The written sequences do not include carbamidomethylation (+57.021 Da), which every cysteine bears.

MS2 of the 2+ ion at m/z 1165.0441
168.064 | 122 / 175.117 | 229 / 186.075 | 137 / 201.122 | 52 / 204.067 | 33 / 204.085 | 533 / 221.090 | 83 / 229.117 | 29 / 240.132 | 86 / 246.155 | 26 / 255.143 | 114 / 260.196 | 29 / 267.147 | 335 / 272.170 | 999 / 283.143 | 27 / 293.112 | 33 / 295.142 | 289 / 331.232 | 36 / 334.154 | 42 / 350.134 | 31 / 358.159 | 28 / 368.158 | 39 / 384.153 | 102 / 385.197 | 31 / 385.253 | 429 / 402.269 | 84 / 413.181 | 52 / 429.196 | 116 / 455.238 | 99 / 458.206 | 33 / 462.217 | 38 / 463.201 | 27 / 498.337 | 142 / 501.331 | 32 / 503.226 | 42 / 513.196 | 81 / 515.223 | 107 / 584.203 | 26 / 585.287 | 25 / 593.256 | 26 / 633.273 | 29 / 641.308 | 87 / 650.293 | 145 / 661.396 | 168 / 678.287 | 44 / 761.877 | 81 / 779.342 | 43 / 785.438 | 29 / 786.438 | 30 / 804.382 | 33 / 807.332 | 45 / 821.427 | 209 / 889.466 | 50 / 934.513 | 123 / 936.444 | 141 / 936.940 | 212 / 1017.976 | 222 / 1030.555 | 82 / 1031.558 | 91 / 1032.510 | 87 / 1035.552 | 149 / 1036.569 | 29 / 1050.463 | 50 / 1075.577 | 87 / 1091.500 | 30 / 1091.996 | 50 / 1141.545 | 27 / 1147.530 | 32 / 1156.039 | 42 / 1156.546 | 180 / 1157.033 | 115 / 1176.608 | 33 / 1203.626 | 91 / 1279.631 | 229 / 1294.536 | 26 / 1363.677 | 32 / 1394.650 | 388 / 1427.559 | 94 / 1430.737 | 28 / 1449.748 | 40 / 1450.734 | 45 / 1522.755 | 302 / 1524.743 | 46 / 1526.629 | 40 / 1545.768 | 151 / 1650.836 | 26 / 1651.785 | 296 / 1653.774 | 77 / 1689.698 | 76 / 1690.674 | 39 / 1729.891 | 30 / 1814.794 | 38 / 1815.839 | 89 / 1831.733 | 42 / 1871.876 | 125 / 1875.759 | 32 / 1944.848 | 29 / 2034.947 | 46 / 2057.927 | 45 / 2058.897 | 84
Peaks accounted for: 175.117: y1 | 272.170: y2 | 385.253: y3 | 498.337: y4 | 661.396: y5 | 821.427: y6 | 934.513: y7 | 1035.552: y8 | 1279.631: y10 | 1394.650: y11 | 1522.755: y12 | 761.877: y12^2 | 1651.785: y13 | 1871.876: y15 | 936.444: y15^2 | 2034.947: y16 | 1017.976: y16^2 | 1091.500: y17^2 | 295.142: b2 | 458.206: b3 | 515.223: b4 | 678.287: b5 | 807.332: b6 | 1050.463: b8 | 1294.536: b10 | 1831.733: b14 | 1944.848: b15 | 2057.927: b16 | 255.143: y2-17 | 267.147: a2 | 650.293: a5 | 1156.039: prec-18^2 | 1156.546: prec-17^2 | 221.090: internal-YG | 293.112: internal-YE | 350.134: internal-GYE | 368.158: internal-FYG | 384.153: internal-YGY | 513.196: internal-YGYE | 936.940: y15^2 iso1 | 1091.996: y17^2 iso1
Suggested sequence: FFYGYEKDDETLCYIIPR
Posterior probability: 99%
Other candidates: none in contention
Bonds covered: 16 of 17 | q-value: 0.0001 | Protein match: FAD dependent oxidoreductase domain-containing protein (TRIADDRAFT_64116, B3S2T6) | Protein positions: 241-258 | Observed mass: 2328.074 Da | Residues the ladder does not order: D9-E10
Looks chimeric with: DIEAYSSLSGQFPFPIIADEK, 2+, precursor 1164.07. Ions: 229.117: b2 | 358.159: b3 | 429.196: b4 | 462.217: y4 | 785.438: y7

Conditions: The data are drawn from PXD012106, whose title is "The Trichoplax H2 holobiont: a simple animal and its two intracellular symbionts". The biological material was derived from Trichoplax sp. H2. FASP digestion of pooled Trichoplax (10 or 30 animals), 0.8-3 ug peptide, nanoLC 75 cm C18 column with 460 min gradient, Q Exactive Plus. Experimental condition: material: whole animals. Digestion of the proteins employed trypsin. The fragments were produced by HCD.